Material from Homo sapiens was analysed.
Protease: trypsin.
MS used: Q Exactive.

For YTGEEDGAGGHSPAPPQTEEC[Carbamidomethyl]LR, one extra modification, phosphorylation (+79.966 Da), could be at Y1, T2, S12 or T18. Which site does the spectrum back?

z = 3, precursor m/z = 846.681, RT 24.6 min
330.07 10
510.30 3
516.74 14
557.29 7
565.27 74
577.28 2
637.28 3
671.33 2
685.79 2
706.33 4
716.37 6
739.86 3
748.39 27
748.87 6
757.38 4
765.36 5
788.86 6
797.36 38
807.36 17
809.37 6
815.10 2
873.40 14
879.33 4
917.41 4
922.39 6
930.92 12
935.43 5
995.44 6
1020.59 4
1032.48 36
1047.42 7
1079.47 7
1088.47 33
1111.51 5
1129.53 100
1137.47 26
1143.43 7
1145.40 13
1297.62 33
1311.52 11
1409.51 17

The fragment evidence, y9++ at 565.27, y8 at 1032.48 and y9 at 1129.53, agrees with S12 but not with T18. S12 fits y17++ at 922.39 and y21++ at 1137.47; the alternative, T2, fails to. Agreement with y17++ at 922.39 and y21++ at 1137.47 is found for S12 but not for Y1. Site: S12. Peptide: YTGEEDGAGGHS[Phospho]PAPPQTEEC[Carbamidomethyl]LR.

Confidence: 0.99
Peak labels: 577.28 (y4) | 706.33 (y5) | 807.36 (y6) | 935.43 (y7) | 1032.48 (y8) | 516.74 (y8++) | 1129.53 (y9) | 565.27 (y9++) | 1297.62 (y11) | 922.39 (y17++) | 1137.47 (y21++) | 1409.51 (b14) | 917.41 (y7-H2O) | 1111.51 (y9-H2O) | 809.37 (y15-H3PO4++) | 873.40 (y17-H3PO4++) | 930.92 (y18-H3PO4++) | 995.44 (y19-H3PO4++) | 1088.47 (y21-H3PO4++) | 1143.43 (b12-H3PO4) | 1311.52 (b14-H3PO4)